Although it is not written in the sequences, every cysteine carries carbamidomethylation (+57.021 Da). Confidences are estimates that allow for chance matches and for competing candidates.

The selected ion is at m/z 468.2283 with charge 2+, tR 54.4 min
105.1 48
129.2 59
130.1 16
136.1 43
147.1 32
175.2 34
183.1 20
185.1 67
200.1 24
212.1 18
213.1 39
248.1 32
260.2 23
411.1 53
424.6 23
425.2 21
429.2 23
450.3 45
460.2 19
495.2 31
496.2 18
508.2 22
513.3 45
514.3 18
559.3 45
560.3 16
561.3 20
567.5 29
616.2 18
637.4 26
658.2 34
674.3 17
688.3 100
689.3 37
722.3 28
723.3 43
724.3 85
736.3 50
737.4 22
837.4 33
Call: SCEADILK
Estimated confidence: 98%
Modified residues: only the fixed ones
Formula: C38H66N10O15S
Theoretical neutral mass: 934.4430 Da
Mass error: -1.0 ppm
Intensity explained: 29%
Backbone bonds with an ion: 5 of 7
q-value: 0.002
Protein: E3 ubiquitin-protein ligase DZIP3 (Dzip3, Q7TPV2)
Protein positions: 261-268
Protein's organism: Mus musculus
Neutral mass: 934.442 Da
Stretches of unproven order: A4-I6
Fragment annotation: {"y1-H2O+": 129.2, "y1+": 147.1, "b2+": 248.1, "y2+": 260.2, "y7++": 424.6, "y5+": 559.3, "y5+ 13C": 560.3, "b6-H2O+": 658.2, "y6+": 688.3, "y6+ 13C": 689.3}

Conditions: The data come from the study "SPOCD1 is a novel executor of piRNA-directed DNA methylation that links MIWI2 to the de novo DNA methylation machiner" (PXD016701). The material is from Mus musculus. Conditions of this sample: material: foetal testis; time: embryonic day 16.5; genotype: wild type; treatment: benzonase; extract: anti-HA immunoprecipitation. The protease used was trypsin. Setup: Orbitrap Fusion Lumos, HCD. Fragment tolerance: 0.5 m/z.